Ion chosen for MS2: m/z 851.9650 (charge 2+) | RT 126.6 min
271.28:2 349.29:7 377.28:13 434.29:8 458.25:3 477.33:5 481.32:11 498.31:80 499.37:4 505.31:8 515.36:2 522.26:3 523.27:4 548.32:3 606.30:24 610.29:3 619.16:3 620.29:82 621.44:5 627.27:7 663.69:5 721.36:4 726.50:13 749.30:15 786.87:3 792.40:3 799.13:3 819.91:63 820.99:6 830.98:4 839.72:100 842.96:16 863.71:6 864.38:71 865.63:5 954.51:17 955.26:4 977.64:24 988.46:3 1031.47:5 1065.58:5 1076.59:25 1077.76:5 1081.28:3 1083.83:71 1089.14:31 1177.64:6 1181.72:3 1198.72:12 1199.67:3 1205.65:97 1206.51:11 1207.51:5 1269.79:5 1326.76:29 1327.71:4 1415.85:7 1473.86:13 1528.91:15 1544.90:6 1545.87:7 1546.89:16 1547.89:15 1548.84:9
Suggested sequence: [+229.1629]-FGADEDIVEPILR
How sure: 0.99
Mass error: +0.8 ppm
Stretches of unproven order: P10-I11
Peak identities:
271.28 2 y2-NH3
349.29 7 a1
377.28 13 b1
434.29 8 b2
458.25 3 n/a
477.33 5 a3
481.32 11 y4-NH3
498.31 80 y4
499.37 4 y4+i
505.31 8 b3
515.36 2 n/a
522.26 3 n/a
523.27 4 n/a
548.32 3 n/a
606.30 24 n/a
610.29 3 y5-NH3
619.16 3 n/a
620.29 82 b4
621.44 5 b4+i
627.27 7 y5
663.69 5 n/a
721.36 4 a5
726.50 13 y6
749.30 15 b5
786.87 3 n/a
792.40 3 n/a
799.13 3 n/a
819.91 63 n/a
820.99 6 n/a
830.98 4 n/a
839.72 100 y7
842.96 16 p-H2O^2
863.71 6 n/a
864.38 71 b6
865.63 5 n/a
954.51 17 y8
955.26 4 n/a
977.64 24 b7
988.46 3 n/a
1031.47 5 n/a
1065.58 5 y9-H2O
1076.59 25 b8
1077.76 5 b8+i
1081.28 3 n/a
1083.83 71 y9
1089.14 31 n/a
1177.64 6 a9
1181.72 3 y10-NH3
1198.72 12 y10
1199.67 3 y10+i
1205.65 97 b9
1206.51 11 b9+i
1207.51 5 n/a
1269.79 5 y11
1326.76 29 y12
1327.71 4 y12+i
1415.85 7 b11
1473.86 13 n/a
1528.91 15 b12
1544.90 6 n/a
1545.87 7 n/a
1546.89 16 n/a
1547.89 15 n/a
1548.84 9 n/a

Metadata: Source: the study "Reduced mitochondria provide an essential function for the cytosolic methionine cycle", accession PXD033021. Sample: Paratrimastix pyriformis. Recorded for this sample: material: cells; tmt channels: differential centrifugation subcellular fractions (LOPIT). Enzymatic digestion was performed using trypsin. Mass spectrometer Orbitrap Fusion, fragmentation CID. Low-resolution MS/MS; allow 0.5 m/z on fragment masses.